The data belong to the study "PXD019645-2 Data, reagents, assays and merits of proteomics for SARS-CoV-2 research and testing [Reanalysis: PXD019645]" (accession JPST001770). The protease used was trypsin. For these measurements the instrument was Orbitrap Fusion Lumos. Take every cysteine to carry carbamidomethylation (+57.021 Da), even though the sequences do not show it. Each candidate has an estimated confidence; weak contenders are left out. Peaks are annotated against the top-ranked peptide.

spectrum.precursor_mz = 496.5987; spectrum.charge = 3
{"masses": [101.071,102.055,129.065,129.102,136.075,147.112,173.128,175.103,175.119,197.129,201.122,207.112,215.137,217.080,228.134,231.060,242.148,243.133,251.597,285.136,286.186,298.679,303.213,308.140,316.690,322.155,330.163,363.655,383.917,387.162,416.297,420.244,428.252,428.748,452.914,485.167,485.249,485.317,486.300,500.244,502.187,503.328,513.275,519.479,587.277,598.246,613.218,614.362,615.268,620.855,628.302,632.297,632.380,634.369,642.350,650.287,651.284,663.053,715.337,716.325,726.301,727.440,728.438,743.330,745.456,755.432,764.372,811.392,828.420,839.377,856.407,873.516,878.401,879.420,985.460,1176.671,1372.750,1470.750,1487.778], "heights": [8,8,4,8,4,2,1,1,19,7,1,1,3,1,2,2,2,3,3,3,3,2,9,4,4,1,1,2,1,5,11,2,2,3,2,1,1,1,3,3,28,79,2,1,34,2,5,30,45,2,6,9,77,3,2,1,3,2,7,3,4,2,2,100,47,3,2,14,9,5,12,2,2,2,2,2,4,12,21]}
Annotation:
175.119	y_1 +R
303.213	y_2 +K
416.297	y_3 +L
503.328	y_4 +S
316.690	y_5++ +E
745.456	y_6 +I
873.516	y_7 +Q
1372.750	y_11
231.060	b_2 +DD
387.162	b_3 +R
502.187	b_4 +D
251.597	b_4++
615.268	b_5 +L
308.140	b_5++
743.330	b_6 +Q
856.407	b_7 +I
985.460	b_8 +E
286.186	y_2-NH3
485.317	y_4-H2O
486.300	y_4-NH3
614.362	y_5-H2O
727.440	y_6-H2O
428.252	y_7-H2O++
428.748	y_7-NH3++
620.855	y_10-NH3++
598.246	b_5-NH3
726.301	b_6-NH3
363.655	b_6-NH3++
587.277	a_5
715.337	a_6
828.420	a_7
1487.778	parent
173.128	internal SL-CO
201.122	internal SL
215.137	internal IE-CO
217.080	internal ES
242.148	internal LQ
243.133	internal IE
330.163	internal IES
500.244	internal DRDL
513.275	internal RDLQ
101.071	imm Q
102.055	imm E
Proposed sequence: DDRDLQIESLKR (0.99)
Modifications: none | Precursor error: +0.2 ppm | Intensity explained: 73% | Bonds covered: 11 of 11 | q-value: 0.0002